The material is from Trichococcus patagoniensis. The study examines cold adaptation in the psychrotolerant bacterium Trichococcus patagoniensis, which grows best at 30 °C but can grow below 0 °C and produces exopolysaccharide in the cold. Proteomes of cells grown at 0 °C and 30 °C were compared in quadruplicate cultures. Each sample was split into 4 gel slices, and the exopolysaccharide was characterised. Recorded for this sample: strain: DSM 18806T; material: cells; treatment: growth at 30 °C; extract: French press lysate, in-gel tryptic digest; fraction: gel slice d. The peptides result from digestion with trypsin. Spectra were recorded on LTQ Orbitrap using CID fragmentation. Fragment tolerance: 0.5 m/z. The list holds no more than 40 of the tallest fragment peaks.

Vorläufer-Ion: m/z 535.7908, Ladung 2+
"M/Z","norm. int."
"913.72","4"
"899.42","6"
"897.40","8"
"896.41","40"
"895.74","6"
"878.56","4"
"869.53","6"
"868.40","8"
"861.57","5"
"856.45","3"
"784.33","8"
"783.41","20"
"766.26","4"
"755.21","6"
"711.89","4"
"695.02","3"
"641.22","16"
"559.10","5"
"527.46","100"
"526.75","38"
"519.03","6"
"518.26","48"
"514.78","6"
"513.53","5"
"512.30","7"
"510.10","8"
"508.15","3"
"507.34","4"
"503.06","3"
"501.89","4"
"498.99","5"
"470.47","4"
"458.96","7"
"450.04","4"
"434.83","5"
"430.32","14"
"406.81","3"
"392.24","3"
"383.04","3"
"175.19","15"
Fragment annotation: y1 +R (175.19), y4 +AAI (430.32), y9^2 (458.96), y10^2 +P (507.34), b6 (512.30), b7 +E (641.22), b9 +AA (783.41), b10 +I (896.41), y9-NH3 (899.42), b10-H2O (878.56), p-H2O^2 (526.75), b9 13C (784.33), b10 13C (897.40)
Assignment: GPGSGREAAIR (99%)
Mods: none
Calculated monoisotopic mass: 1069.5629 Da
Mass error: +3.9 ppm
Bonds covered: 6 of 10
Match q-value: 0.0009
Protein: Small ribosomal subunit protein uS11 (rpsK, A0A2T5IP70)
Residues: 87-97
Protein's organism: Trichococcus patagoniensis
Residues the ladder does not order: G3-R6